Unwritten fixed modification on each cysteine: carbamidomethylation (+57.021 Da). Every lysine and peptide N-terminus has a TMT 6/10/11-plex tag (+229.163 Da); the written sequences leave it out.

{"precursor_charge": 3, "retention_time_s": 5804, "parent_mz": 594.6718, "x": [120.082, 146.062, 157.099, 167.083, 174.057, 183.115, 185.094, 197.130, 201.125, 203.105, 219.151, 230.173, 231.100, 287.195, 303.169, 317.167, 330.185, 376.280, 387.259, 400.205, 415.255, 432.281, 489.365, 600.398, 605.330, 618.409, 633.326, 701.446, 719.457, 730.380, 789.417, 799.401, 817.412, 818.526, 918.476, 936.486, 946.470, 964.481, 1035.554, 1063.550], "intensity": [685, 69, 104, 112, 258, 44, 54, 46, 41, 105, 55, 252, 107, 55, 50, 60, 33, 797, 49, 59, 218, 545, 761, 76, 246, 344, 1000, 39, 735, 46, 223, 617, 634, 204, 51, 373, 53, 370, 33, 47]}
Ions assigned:
376.280 → y1
489.365 → y2
618.409 → y3
719.457 → y4
818.526 → y5
287.195 → b1
415.255 → b2
633.326 → b3
730.380 → b4
817.412 → b5
964.481 → b6
1063.550 → b7
600.398 → y3-H2O
701.446 → y4-H2O
799.401 → b5-H2O
946.470 → b6-H2O
387.259 → a2
605.330 → a3
789.417 → a5
936.486 → a6
1035.554 → a7
157.099 → int(PS-CO)
167.083 → int(PS-H2O)
183.115 → int(VT-H2O)
185.094 → int(PS)
201.125 → int(VT)
203.105 → int(TE-CO)
231.100 → int(TE)
120.082 → F immonium
230.173 → intact tag
Proposed peptide: GQW[+31.9898]PSFVTEIK, 90%
Molecular formula: C77[13C]8H130N16[15N]2O23 | Calculated mass: 1780.9765 Da | Explained intensity: 87% | Bonds covered: 10 of 10 | Source protein: Sulfite reductase, dissimilatory-type alpha subunit (Dhaf_0252, B8G0Q1) | Protein positions: 15-25 | Measured neutral mass: 1780.994 Da | Order not shown by the fragments: none

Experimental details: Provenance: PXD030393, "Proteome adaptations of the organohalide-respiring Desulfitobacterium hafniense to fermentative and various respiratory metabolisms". The sample was prepared from Desulfitobacterium hafniense DCB-2. Sample conditions: strain: DCB-2; material: cells; extract: OFF-Gel peptide fraction; fraction: 07. Digestion was done with trypsin. Instrument used: Orbitrap Fusion Lumos. Fragmentation used: HCD.